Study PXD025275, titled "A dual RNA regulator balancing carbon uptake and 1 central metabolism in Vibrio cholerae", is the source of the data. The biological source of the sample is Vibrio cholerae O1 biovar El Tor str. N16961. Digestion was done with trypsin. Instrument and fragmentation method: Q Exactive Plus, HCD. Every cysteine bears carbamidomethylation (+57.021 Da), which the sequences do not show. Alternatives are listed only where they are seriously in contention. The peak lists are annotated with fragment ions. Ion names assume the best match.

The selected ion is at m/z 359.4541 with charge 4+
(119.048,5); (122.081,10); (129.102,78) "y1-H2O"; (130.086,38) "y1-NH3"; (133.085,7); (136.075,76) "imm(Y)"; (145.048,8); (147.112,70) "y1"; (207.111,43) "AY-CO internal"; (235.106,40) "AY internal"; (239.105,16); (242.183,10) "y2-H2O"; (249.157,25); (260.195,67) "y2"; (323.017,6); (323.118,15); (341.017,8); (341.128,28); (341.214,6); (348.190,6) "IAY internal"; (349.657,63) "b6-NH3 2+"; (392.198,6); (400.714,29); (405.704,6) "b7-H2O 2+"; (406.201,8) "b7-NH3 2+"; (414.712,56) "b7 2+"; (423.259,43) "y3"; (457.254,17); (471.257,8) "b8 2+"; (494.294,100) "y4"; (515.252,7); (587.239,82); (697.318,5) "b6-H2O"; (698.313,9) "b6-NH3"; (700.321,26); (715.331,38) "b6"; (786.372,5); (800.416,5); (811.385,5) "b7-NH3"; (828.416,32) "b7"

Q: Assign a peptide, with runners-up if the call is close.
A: KGEREDLIAYLK
Confidence in the match: very strong, 99%

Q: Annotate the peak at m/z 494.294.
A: At m/z 494.294: y4, corresponding to the last 4 residues (AYLK), charge 1+.

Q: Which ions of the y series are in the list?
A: y1, y2, y3 and y4.